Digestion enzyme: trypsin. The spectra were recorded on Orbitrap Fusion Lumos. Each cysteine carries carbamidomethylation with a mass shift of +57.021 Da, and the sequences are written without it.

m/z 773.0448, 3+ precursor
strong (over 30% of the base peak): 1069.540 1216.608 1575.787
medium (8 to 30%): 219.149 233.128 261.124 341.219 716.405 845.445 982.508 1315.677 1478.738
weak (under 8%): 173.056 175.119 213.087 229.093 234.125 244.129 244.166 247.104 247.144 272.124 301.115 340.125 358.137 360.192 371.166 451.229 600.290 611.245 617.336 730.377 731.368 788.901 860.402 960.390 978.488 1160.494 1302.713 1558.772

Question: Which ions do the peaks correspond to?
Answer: 175.119 -> y1 +R | 617.336 -> y5 | 716.405 -> y6 +V | 845.445 -> y7 +E | 982.508 -> y8 +H | 1069.540 -> y9 +S | 1216.608 -> y10 +F | 1315.677 -> y11 +V | 1478.738 -> y12 +Y | 1575.787 -> y13 +P | 173.056 -> b2 +DG | 272.124 -> b3 +V | 600.290 -> y10-NH3++ | 1558.772 -> y13-NH3 | 611.245 -> b7-H2O | 244.129 -> a3 | 219.149 -> int(VF-CO) | 233.128 -> int(PY-CO) | 247.144 -> int(VF) | 261.124 -> int(PY) | 301.115 -> int(DGQ) | 358.137 -> int(GDGQ) | 360.192 -> int(PYV)

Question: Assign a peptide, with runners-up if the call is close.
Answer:
1. DGVGDGQIPYVFSHEVQQVSR (0.99)

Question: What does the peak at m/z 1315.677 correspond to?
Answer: The ion y11 gives the peak at m/z 1315.677; it corresponds to the last 11 residues (VFSHEVQQVSR), charge 1+.